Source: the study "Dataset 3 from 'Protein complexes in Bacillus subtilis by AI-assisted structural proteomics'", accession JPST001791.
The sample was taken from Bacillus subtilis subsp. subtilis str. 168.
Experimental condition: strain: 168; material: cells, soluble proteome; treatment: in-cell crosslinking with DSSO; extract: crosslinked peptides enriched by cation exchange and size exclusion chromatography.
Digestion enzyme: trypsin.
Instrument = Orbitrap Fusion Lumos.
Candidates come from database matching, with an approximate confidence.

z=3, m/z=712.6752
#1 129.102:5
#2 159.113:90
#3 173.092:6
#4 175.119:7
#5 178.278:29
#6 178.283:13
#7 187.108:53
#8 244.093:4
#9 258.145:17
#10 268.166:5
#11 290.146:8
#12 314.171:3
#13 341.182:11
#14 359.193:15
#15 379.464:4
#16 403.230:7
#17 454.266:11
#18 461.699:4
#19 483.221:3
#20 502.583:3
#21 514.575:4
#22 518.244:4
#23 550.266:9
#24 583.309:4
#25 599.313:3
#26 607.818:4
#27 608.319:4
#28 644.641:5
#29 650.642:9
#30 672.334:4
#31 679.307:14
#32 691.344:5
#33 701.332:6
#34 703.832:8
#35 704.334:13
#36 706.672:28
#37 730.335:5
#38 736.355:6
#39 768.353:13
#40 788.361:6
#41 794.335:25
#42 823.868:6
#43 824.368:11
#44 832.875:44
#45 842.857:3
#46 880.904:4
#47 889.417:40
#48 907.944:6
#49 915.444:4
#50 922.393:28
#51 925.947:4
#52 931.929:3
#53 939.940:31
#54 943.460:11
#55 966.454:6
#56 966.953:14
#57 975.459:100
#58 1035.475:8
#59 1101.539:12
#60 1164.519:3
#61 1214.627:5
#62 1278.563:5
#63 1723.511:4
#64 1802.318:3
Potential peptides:
#1 SVATIEEKNELQDEM[+15.9949]IDR - 99%
Mods: oxidation on M15
Molecular formula: C87H146N24O36S
Error: -0.7 ppm
Intensity explained: 86%
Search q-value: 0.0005
Organism: Bacillus subtilis
Order not fixed by the main ion series: S1-V2
Fragment matches:
- y16^2+, 975.46
- a2, 159.11
- b2, 187.11
- y13^2+, 832.88
- y14^2+, 889.42
- y15^2+, 939.94
- y7, 922.39
- prec-H2O^3+, 706.67
- y6, 794.34
- b3, 258.15
- b4, 359.19
- y5, 679.31
- y16-NH3^2+, 966.95
- y12^2+, 768.35
- y11^2+ iso1, 704.33
- b10, 1101.54
- y16-CH4SO^2+, 943.46
- y13-NH3^2+, 824.37
- b5-H2O, 454.27
- b4-H2O, 341.18
- y16^3+, 650.64
- y4, 550.27
- y8, 1035.48
- y2, 290.15
- y11^2+, 703.83
- y3, 403.23
- y1, 175.12
- y16-H2O^2+, 966.45
- y12-CH4SO^2+, 736.36
- y13-H2O^2+, 823.87
- y15-CH4SO^2+, 907.94
- int AT, 173.09
- y10, 1278.56
- y6-CH4SO, 730.34
- b11, 1214.63
- prec-CH4SO^3+, 691.34
- y14-NH3^2+, 880.90
- b6-H2O, 583.31
- y7^2+, 461.70
- b11^2+ iso1, 608.32
- int NE, 244.09
- b11^2+, 607.82
- y8^2+, 518.24
- y9, 1164.52